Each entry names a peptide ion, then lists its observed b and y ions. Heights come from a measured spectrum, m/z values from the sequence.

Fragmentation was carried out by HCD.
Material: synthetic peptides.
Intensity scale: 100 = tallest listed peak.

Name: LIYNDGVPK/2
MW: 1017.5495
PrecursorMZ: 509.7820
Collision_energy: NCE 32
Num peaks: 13
147.113 27 y1
227.175 39 b2
244.166 98 y2
258.145 3 y5++
315.166 2 y6++
343.234 2 y3
396.698 4 y7++
400.255 11 y4
504.282 3 b4
515.282 7 y5
629.325 21 y6
792.389 100 y7
905.473 13 y8

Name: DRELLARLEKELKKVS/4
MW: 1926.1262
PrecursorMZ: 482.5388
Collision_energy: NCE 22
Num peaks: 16
106.050 21 y1
287.700 100 y5++
352.221 27 y6++
401.178 7 b3
416.269 26 y7++
451.921 28 b11+++
489.616 13 b12+++
509.659 19 y13+++
514.262 7 b4
532.314 6 b13+++
548.809 37 b9++
574.392 9 y5
575.012 24 b14+++
608.035 89 b15+++
612.857 41 b10++
677.378 61 b11++

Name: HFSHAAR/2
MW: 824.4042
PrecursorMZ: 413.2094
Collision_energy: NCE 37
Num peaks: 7
175.119 100 y1
227.630 8 y4++
285.135 29 b2
317.193 10 y3
372.167 11 b3
541.284 75 y5
688.353 67 y6

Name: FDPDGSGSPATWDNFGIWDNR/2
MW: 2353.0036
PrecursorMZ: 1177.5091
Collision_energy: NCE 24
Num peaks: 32
175.119 6 y1
263.103 3 b2
289.162 17 y2
404.189 11 y3
475.182 2 b4
532.204 3 b5
590.268 36 y4
619.236 10 b6
676.257 6 b7
703.352 4 y5
760.374 15 y6
763.289 40 b8
796.368 6 y13++
907.442 8 y7
931.379 8 b10
940.422 11 y17++
1021.485 13 y8
1032.427 8 b11
1046.461 100 y19++
1103.975 4 y20++
1136.512 15 y9
1218.506 3 b12
1322.591 13 y10
1333.533 4 b13
1423.639 13 y11
1447.576 2 b14
1494.676 3 y12
1591.729 39 y13
1594.645 3 b15
1678.761 4 y14
1735.782 7 y15
1764.750 5 b17